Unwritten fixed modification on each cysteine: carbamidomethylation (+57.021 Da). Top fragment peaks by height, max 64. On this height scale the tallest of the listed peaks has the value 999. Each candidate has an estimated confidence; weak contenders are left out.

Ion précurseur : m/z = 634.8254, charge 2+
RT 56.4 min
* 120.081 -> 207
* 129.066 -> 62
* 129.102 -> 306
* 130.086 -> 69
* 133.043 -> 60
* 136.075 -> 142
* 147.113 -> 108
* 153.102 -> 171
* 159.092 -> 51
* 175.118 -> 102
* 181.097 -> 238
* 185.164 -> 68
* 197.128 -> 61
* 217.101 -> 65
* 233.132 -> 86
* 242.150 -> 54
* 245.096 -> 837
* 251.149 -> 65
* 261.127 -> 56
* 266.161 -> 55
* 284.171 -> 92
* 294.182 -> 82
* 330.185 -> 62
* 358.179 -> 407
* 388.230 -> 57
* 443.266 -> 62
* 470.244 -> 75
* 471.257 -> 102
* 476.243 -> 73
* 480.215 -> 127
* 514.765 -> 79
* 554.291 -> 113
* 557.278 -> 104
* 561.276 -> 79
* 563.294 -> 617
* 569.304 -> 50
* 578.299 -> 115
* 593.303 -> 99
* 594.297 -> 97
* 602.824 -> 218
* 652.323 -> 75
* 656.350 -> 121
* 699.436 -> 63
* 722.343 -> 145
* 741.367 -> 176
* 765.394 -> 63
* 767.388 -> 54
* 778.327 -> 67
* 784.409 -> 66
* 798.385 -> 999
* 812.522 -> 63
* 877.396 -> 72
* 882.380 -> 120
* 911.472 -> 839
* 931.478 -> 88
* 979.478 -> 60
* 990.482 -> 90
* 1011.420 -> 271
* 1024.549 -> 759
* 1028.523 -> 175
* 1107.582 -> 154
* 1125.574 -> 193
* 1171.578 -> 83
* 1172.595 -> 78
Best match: PM(ox)ILGYW(kyn)NVR
Probability correct: 75%
Other contenders: P(ox)MILGYW(kyn)NVR [15%]
Source protein: Glutathione S-transferase Mu 1 (Gstm1, P10649)
Organism: Mus musculus
Neutral mass: 1267.636 Da
Peak annotations, assuming the first: 175.118 y1+ | 388.230 y3+ | 578.299 y4+ | 741.367 y5+ | 798.385 y6+ | 911.472 y7+ | 1024.549 y8+ | 1171.578 y9+ | 245.096 b2+ | 358.179 b3+ | 471.257 b4+ | 561.276 y4-NH3+ | 181.097 b2-CH4SO+ | 294.182 b3-CH4SO+ | 217.101 a2+ | 330.185 a3+ | 443.266 a4+ | 602.824 p-CH4SO++ | 233.132 M(ox)I-CO internal | 261.127 M(ox)I internal | 136.075 imm. Y | 159.092 imm. W

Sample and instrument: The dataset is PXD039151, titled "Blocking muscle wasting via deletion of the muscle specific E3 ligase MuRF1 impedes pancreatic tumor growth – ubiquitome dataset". Biological source: Mus musculus. Tibialis anterior muscles pooled per group (3-6 mice), proteins extracted and trypsin digested, diGly (K-ε-GG) peptides enriched with the PTMScan Ubiquitin Remnant Motif kit, LC-MS/MS on Orbitrap Fusion Lumos. Conditions of this sample: material: tibialis anterior muscle (pooled); extract: diGly (K-ε-GG) ubiquitin remnant peptide enrichment. The digesting enzyme was trypsin. Fragment spectra were generated by HCD and measured on Orbitrap Fusion Lumos.